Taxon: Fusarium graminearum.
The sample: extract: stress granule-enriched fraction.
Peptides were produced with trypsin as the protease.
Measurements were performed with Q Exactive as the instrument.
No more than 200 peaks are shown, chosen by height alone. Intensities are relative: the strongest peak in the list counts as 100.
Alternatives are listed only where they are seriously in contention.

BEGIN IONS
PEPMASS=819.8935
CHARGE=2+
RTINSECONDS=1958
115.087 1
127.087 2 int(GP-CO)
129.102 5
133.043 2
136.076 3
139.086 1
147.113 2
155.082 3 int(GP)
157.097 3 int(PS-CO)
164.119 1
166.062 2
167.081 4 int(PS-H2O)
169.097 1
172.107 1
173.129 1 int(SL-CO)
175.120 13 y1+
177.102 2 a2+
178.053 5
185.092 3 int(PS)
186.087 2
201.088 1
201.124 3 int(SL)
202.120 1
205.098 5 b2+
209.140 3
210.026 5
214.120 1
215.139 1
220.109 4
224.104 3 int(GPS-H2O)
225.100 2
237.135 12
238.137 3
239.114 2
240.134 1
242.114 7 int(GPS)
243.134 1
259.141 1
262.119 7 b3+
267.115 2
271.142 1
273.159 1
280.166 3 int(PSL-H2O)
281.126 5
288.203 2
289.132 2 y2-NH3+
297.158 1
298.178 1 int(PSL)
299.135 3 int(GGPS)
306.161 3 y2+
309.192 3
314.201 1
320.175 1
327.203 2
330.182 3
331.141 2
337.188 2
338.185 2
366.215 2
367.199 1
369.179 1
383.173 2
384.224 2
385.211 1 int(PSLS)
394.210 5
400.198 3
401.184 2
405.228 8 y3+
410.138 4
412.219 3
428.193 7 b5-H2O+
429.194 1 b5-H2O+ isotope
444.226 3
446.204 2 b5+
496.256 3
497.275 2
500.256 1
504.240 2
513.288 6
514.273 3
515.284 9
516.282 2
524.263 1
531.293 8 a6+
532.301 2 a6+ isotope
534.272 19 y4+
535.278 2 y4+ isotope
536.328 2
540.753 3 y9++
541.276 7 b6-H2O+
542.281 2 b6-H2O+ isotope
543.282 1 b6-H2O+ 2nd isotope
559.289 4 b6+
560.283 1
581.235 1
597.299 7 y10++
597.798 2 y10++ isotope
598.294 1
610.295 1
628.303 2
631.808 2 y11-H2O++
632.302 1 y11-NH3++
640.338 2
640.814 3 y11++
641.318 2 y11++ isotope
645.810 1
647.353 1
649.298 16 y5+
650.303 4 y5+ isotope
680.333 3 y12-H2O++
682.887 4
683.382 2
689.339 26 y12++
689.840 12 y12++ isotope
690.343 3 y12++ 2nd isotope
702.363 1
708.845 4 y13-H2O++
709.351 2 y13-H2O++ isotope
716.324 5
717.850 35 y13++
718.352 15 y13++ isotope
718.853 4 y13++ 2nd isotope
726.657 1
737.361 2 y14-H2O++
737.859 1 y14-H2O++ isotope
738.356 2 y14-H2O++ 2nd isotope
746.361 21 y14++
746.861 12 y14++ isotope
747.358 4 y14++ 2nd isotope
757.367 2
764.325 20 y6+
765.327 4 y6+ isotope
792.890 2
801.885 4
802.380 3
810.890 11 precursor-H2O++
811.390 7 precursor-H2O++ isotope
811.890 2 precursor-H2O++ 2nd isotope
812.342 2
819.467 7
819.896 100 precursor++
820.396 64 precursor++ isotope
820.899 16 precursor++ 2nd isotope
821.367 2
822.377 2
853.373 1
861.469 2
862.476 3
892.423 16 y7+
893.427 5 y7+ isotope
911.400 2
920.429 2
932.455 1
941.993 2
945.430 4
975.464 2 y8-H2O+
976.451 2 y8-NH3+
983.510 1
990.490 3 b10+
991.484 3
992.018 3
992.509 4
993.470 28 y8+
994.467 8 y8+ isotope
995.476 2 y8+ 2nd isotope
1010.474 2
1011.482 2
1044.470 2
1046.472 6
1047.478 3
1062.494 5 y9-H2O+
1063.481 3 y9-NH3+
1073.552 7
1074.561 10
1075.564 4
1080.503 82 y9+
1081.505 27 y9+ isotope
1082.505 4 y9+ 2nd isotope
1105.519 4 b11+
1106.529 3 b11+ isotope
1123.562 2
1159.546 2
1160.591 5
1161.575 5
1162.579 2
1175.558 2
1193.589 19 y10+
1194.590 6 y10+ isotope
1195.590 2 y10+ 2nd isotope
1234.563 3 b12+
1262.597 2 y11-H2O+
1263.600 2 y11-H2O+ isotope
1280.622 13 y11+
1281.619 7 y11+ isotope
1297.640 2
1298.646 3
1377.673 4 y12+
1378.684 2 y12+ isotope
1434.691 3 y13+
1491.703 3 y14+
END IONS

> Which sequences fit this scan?
FGGPSLSTKDDEVMR
Estimated confidence: 0.99

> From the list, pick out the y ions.
y1, y2, y3, y4, y5, y6, y7, y8, y9, y10, y11, y12, y13 and y14.

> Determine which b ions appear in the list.
b2, b3, b5, b6, b10, b11 and b12.